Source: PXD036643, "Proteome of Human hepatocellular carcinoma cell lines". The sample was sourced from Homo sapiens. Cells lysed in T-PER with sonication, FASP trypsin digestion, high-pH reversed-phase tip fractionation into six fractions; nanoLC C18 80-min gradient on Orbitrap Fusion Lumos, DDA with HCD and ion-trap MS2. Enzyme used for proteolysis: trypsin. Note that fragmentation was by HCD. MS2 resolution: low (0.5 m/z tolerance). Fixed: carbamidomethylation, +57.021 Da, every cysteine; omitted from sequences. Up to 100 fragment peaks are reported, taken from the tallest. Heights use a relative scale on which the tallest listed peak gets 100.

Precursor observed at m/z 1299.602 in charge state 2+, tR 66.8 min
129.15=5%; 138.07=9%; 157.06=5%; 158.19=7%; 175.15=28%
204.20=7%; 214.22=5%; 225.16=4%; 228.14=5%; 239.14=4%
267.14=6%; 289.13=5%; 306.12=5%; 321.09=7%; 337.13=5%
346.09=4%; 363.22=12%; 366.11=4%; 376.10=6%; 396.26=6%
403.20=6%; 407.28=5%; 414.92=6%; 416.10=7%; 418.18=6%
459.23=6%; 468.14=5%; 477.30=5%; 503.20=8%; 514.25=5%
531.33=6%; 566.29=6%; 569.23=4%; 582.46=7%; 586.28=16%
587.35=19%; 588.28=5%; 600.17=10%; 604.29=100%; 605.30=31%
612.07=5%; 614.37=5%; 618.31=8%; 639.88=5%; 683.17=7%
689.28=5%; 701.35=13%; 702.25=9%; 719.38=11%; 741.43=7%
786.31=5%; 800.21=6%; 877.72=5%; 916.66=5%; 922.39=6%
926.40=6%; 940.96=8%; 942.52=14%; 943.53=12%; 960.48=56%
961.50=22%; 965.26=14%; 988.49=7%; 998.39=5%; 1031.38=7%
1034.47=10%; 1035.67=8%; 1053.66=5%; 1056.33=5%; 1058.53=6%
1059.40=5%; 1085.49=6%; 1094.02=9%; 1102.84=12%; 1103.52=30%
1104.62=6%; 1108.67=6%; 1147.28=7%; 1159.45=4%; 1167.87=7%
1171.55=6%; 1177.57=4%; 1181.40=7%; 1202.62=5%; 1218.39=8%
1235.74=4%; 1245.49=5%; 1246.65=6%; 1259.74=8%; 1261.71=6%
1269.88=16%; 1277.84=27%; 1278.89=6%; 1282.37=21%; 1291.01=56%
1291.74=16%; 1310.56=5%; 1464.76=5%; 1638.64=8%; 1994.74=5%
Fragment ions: none made
Suggested sequence: unknown